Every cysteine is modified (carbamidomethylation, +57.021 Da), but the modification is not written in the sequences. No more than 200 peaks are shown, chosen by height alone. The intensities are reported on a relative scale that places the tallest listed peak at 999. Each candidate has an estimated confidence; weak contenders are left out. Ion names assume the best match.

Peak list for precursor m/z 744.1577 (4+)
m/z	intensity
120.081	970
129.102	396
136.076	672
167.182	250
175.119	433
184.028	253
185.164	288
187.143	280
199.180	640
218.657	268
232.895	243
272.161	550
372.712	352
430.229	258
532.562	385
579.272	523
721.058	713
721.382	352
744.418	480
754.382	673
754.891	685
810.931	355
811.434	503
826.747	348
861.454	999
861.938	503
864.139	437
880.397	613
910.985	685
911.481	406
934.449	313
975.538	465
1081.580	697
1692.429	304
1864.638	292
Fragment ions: 175.119 (y1); 372.712 (y7^2+); 430.229 (y8^2+); 754.382 (y13^2+); 810.931 (y14^2+); 861.454 (y15^2+); 910.985 (y16^2+); 721.058 (y19^3+); 272.161 (b3); 120.081 (Imm-F); 811.434 (y14^2+ 13C); 911.481 (y16^2+ 13C)
Assignment: TGLLLLSDPDKVTIGLLFW[Dioxidation]DGRGEGLR
Match probability: 35%
Observed mass: 2972.602 Da

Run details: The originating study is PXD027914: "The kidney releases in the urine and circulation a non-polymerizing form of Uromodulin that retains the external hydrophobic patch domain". The sample derives from Homo sapiens. The sample: material: urine; method: Orbitrap Exploris 480, FAIMS 3 compensation voltages, 180 min gradient. Peptides were generated by digestion with trypsin. MS/MS fragmentation: HCD.